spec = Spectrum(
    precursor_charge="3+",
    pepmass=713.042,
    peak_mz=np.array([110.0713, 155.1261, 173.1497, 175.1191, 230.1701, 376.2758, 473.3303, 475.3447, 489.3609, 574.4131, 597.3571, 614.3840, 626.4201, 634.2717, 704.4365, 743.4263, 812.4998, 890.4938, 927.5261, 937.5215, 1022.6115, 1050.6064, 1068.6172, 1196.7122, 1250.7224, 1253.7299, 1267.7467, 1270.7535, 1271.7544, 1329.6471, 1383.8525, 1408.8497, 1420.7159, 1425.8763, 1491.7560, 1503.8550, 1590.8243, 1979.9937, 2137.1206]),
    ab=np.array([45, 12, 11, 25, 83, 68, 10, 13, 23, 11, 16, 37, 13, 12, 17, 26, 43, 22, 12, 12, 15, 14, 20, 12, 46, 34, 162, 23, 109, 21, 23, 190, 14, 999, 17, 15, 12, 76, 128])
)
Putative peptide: (+229.16)-C(+57.02)EDK(+229.16)SVENAVC(+57.02)VLR
Confidence: 0.90
PTMs: a TMT 6/10/11-plex tag on the N-terminus, carbamidomethylation on C1, a TMT 6/10/11-plex tag on K4 and carbamidomethylation on C11
Elemental formula: C83[13C]8H155N23[15N]2O29S2
Calculated mass: 2136.1073 Da
Share of listed intensity explained: 14%
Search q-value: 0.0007
Observed mass: 2136.104 Da
What each peak is: y1 = 175.12; cleaved tag = 230.17; b3 = 634.27; y11-H2O^2 = 743.43; b8 = 1420.72; b9 = 1491.76; y11 = 1503.86; b10 = 1590.82; precursor = 2137.12

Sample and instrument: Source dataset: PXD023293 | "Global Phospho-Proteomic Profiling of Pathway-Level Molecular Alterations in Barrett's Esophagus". Sampled organism(s): Homo sapiens. Sample conditions: material: esophageal biopsy; multiplexed: Barrett's esophagus, paired adjacent normal and non-Barrett's control biopsies. Digestion protease: trypsin. The data come from Q Exactive HF-X. Fragment m/z values are singly charged equivalents where a charge could be assigned, and as recorded otherwise.